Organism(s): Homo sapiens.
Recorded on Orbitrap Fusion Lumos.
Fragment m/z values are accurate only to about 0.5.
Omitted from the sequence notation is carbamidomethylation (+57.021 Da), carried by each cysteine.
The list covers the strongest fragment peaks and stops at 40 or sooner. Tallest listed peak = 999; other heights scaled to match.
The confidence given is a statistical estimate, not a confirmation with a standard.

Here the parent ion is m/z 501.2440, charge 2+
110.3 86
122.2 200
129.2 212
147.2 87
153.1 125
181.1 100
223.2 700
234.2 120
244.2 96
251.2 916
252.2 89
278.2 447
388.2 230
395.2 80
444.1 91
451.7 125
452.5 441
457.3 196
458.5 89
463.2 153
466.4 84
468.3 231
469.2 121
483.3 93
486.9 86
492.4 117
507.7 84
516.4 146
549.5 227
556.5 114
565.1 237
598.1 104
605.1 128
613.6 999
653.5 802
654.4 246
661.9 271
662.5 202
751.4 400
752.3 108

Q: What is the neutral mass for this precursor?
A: 1000.473 Da. Working: subtract the proton mass 1.00728 from the m/z, then multiply by 2.

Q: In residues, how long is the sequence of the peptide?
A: 9 amino acid residues.

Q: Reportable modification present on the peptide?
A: Yes. On the peptide: phosphorylation on S5.

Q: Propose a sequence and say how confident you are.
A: HLPVS(+79.97)PSGK, 95%

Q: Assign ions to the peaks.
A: 129.2: y1-H2O+, 147.2: y1+, 223.2: a2+, 251.2: b2+, 278.2: y5++, 388.2: y4+, 452.5: prec-H3PO4++, 457.3: y5-H3PO4+, 492.4: prec-H2O++, 516.4: b5-H3PO4+, 556.5: y6-H3PO4+, 653.5: y7-H3PO4+, 751.4: y7+, 752.3: y7+ isotope

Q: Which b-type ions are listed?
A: b2.

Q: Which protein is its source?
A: Ankyrin-2 (ANK2, Q01484), residues 1960 to 1968.

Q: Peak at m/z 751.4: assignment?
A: The peak at m/z 751.4 comes from y7+, that is, the last 7 residues (PVSPSGK), charge 1+.